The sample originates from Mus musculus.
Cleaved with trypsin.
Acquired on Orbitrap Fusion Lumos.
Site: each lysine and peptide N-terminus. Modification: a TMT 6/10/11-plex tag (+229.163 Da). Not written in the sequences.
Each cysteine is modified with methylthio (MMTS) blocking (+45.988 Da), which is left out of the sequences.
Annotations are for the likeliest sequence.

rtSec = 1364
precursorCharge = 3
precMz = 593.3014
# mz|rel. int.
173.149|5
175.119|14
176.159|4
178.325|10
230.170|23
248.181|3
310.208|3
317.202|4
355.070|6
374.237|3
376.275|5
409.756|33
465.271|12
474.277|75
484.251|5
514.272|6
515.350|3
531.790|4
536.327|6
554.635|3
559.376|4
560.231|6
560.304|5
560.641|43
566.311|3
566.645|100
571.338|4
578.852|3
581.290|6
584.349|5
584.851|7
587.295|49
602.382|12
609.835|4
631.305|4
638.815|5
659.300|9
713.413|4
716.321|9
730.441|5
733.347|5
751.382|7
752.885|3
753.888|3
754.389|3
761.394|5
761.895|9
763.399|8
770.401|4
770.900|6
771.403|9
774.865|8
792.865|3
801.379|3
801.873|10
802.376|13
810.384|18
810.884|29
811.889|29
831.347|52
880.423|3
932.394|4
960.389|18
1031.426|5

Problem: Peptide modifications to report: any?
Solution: Yes. To report: phosphorylation on Y2.

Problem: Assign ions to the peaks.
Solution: 175.119 is y1, 310.208 is y3(2+), 374.237 is y4(2+), 409.756 is y5(2+), 474.277 is y6(2+), 531.790 is y7(2+), 560.304 is y8(2+), 609.835 is y9(2+), 317.202 is b1, 560.231 is b2, 659.300 is b3, 716.321 is b4, 831.347 is b5, 960.389 is b6, 1031.426 is b7, 515.350 is y2-NH3, 602.382 is y3-NH3, 730.441 is y4-NH3, 465.271 is y6-H2O(2+), 631.305 is a3, 932.394 is a6, 560.641 is p-H3PO4(3+), 587.295 is p-H2O(3+), 230.170 is intact tag

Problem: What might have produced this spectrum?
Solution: SY[Phospho]VGDEAQSKR [very high]

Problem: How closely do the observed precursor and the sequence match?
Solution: Calc. m/z 593.3011, error +0.6 ppm.

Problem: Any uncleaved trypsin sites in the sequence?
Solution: 1, located after K10.

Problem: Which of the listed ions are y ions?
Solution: y1, y3, y4, y5, y6, y7, y8 and y9.